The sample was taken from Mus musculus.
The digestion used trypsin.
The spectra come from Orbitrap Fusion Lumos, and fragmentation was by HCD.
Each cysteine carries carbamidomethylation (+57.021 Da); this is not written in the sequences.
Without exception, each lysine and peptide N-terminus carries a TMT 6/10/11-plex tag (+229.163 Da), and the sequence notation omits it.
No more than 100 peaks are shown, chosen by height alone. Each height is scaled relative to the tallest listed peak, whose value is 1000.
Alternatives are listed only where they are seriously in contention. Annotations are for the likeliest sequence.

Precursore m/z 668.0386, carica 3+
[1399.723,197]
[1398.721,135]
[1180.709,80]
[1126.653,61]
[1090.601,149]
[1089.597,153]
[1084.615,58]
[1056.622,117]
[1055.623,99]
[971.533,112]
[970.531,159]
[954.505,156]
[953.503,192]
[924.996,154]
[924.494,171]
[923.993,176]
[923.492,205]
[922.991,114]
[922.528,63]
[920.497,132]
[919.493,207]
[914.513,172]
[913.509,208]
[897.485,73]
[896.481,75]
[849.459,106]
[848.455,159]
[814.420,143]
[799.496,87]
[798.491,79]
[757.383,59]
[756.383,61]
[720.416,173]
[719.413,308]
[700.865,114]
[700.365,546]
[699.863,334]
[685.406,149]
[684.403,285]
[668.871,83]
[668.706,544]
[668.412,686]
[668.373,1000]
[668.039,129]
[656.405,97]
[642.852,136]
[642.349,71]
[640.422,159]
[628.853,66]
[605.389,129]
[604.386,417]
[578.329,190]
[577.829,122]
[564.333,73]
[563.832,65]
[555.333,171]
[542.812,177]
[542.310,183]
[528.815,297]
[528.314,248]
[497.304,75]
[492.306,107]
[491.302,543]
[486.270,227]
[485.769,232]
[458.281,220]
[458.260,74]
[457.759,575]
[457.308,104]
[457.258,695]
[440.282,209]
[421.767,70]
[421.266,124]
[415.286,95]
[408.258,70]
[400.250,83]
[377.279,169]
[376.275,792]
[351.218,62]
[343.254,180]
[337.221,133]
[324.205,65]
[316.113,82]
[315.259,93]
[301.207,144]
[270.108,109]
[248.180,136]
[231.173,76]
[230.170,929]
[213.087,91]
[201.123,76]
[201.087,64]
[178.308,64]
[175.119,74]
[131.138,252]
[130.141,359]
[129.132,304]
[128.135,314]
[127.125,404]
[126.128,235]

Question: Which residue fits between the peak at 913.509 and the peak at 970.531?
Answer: With a residue mass of 57.021, glycine (G) matches the gap of 57.022.

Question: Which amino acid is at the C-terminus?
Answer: Lysine, written K.

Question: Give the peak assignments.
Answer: 376.275 is y1 +K, 491.302 is y2 +D, 604.386 is y3 +I, 719.413 is y4 +D, 848.455 is y5 +E, 919.493 is y6 +A, 1089.597 is y8 +GL, 301.207 is b1 +A, 457.308 is b2 +R, 351.218 is b4 2+ +PF, 913.509 is b6 +PD, 457.258 is b6 2+, 970.531 is b7 +G, 485.769 is b7 2+, 542.310 is b8 2+ +L, 577.829 is b9 2+ +A, 642.349 is b10 2+ +E, 1398.721 is b11 +D, 699.863 is b11 2+, 440.282 is b2-NH3, 684.403 is b4-NH3, 896.481 is b6-NH3, 953.503 is b7-NH3, 668.039 is prec 3+, 201.087 is internal AE, 213.087 is internal PD, 270.108 is internal PDG, 316.113 is internal AED, 230.170 is cleaved tag, 126.128 is tag reporter, 127.125 is tag reporter, 128.135 is tag reporter, 129.132 is tag reporter, 130.141 is tag reporter, 131.138 is tag reporter, 231.173 is cleaved tag iso1, 377.279 is y1 iso1, 457.759 is b6 2+ iso1, 458.260 is b6 2+ iso2, 486.270 is b7 2+ iso1, 492.306 is y2 iso1, 542.812 is b8 2+ iso1, 605.389 is y3 iso1, 685.406 is b4-NH3 iso1, 700.365 is b11 2+ iso1, 700.865 is b11 2+ iso2, 720.416 is y4 iso1, 849.459 is y5 iso1, 897.485 is b6-NH3 iso1, 914.513 is b6 iso1, 920.497 is y6 iso1, 954.505 is b7-NH3 iso1, 971.533 is b7 iso1, 1090.601 is y8 iso1, 1399.723 is b11 iso1

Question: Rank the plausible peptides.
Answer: ARPFPDGLAEDIDK, 99%

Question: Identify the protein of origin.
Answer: Elongation factor 2 (Eef2, P58252), residues 606 to 619.

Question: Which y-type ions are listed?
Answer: y1, y2, y3, y4, y5, y6 and y8.

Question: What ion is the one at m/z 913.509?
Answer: You are looking at b6 at m/z 913.509, which corresponds to the first 6 residues (ARPFPD), charge 1+.

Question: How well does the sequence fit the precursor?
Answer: The theoretical value, m/z 668.0385, yields a relative error of +0.1 ppm.